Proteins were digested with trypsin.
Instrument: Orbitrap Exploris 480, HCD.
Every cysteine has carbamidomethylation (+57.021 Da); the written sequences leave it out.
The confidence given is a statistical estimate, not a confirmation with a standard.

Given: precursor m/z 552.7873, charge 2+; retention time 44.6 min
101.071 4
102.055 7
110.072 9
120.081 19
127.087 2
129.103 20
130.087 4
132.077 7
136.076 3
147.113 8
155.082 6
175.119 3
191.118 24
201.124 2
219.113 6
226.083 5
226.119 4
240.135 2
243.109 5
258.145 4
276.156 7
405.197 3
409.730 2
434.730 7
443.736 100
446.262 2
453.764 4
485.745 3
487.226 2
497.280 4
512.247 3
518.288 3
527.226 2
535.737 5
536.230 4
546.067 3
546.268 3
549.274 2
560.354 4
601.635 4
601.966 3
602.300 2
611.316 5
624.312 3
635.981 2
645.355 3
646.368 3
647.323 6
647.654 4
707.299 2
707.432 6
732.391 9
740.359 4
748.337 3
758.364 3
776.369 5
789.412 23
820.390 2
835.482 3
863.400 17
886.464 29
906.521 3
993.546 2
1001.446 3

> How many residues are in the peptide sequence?
11 residues.

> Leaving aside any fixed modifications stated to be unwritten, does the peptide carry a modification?
Negative.

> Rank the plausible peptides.
AFPGSAQAVEK
Estimated probability: 0.99

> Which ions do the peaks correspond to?
101.07,immonium Q
102.06,immonium E
120.08,immonium F
127.09,internal PG-CO
129.10,y1-H2O
130.09,y1-NH3
147.11,y1
155.08,internal PG
191.12,a2
219.11,b2
258.15,y2-H2O
276.16,y2
434.73,y9-H2O^2
443.74,y9^2
446.26,y4
512.25,internal PGSAQA
645.36,y6
732.39,y7
789.41,y8
886.46,y9